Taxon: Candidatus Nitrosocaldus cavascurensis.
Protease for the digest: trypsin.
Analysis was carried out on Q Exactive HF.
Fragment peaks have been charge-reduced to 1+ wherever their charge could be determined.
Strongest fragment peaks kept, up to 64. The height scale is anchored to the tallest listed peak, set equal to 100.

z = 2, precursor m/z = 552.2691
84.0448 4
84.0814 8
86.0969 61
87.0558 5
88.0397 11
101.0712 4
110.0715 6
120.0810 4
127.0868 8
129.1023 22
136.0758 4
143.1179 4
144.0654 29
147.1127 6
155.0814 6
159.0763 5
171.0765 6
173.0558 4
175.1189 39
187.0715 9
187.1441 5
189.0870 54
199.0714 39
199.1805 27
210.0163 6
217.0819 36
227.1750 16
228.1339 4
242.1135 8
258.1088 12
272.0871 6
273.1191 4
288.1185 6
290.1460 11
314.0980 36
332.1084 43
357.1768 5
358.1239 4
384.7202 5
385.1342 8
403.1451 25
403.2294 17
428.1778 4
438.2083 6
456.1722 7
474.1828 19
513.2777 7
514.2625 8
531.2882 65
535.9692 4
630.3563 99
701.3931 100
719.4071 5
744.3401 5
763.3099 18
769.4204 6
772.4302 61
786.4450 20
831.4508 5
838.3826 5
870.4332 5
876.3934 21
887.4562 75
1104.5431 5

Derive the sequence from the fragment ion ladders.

At charge 2+, a precursor m/z of 552.2691 gives a neutral mass of 1102.524 Da.

Take water plus a proton (19.018) as the start and read the y series from the C-terminus:
y1 175.1189: +156.1011 = R
y2 290.1460: +115.0271 = D
y3 403.2294: +113.0834 = L/I
y4 531.2882: +128.0588 = Q
y5 630.3563: +99.0681 = V
y6 701.3931: +71.0368 = A
y7 772.4302: +71.0371 = A
y8 887.4562: +115.0260 = D
Spacing between the final y ion and MH+: 216.07 = a gap (could be C + L/I, or D + T, or E + S, in either order)

b series, N-terminal end first, starting from the mass of a proton (1.007):
b2 217.0819: +216.0746 = a gap (could be C + L/I, or D + T, or E + S, in either order)
b3 332.1084: +115.0265 = D
b4 403.1451: +71.0367 = A
b5 474.1828: +71.0377 = A

These singly charged ions give only part of the sequence: {216.0746}DAAVQLDR. Each L may be isoleucine.

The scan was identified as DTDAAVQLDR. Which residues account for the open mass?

DT accounts for the 216.0746 gap (calc. 216.075).
The peptide's calculated mass is 1102.525 Da.

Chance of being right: 0.99
Peak annotations: 175.1189: y1; 290.1460: y2; 403.2294: y3; 531.2882: y4; 630.3563: y5; 701.3931: y6; 772.4302: y7; 887.4562: y8; 217.0819: b2; 332.1084: b3; 403.1451: b4; 474.1828: b5; 273.1191: y2-17; 513.2777: y4-18; 514.2625: y4-17; 870.4332: y8-17; 199.0714: b2-18; 314.0980: b3-18; 385.1342: b4-18; 456.1722: b5-18; 88.0397: a1; 189.0870: a2; 159.0763: int DA-28; 187.0715: int DA; 228.1339: int VQ; 258.1088: int DAA; 288.1185: int TDA; 357.1768: int QLD; 84.0448: imm(Q-17); 86.0969: imm(L/I); 101.0712: imm(Q)